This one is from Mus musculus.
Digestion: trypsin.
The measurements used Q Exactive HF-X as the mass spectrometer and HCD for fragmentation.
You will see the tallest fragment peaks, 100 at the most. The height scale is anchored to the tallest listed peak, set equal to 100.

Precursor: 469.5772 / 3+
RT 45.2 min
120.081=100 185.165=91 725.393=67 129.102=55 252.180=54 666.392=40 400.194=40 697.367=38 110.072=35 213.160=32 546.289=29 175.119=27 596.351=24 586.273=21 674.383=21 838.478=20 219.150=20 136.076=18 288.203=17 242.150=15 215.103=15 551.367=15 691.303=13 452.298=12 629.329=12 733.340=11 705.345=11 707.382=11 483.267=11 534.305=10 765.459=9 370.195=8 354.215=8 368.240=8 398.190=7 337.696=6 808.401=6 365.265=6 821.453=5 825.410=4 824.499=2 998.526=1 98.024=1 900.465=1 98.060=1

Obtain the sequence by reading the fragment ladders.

Precursor: m/z 469.5772; charge: 3+; neutral mass: 1405.710 Da.

Starting from water plus a proton (19.018), the y series reads from the C-terminus:
y1 175.119: +156.101 = R
y2 288.203: +113.084 = L/I
y4 546.289: +258.086 = tentatively E + E
y5 674.383: +128.094 = K
y6 821.453: +147.070 = F
Delta mass, final y ion to intact peptide (MH+): 585.26 = residues not identified by this step

Beginning at a proton (1.007), read the b ions from the N-terminus:
b(n) 400.194: +399.187 = residues not identified by this step
b(n) 586.273: +186.079 = W
b(n) 733.340: +147.067 = F

So far the sequence reads (399.187 Da)WFK(258.086 Da)LR, with masses in place of the unread parts. Read L as L or I.

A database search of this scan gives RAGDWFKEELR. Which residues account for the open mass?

399.187 Da is RAGD, whose residues add up to 399.187.
258.086 Da is EE, whose residues add up to 258.085.
Calculated mass 1405.710 Da; observed 1405.710 Da.

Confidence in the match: confident, 99%
Identified fragments: y1 175.119, y2 288.203, y4 546.289, y5 674.383, y5++ 337.696, y6 821.453, b4 400.194, b5 586.273, b6 733.340, a6 705.345, imm F 120.081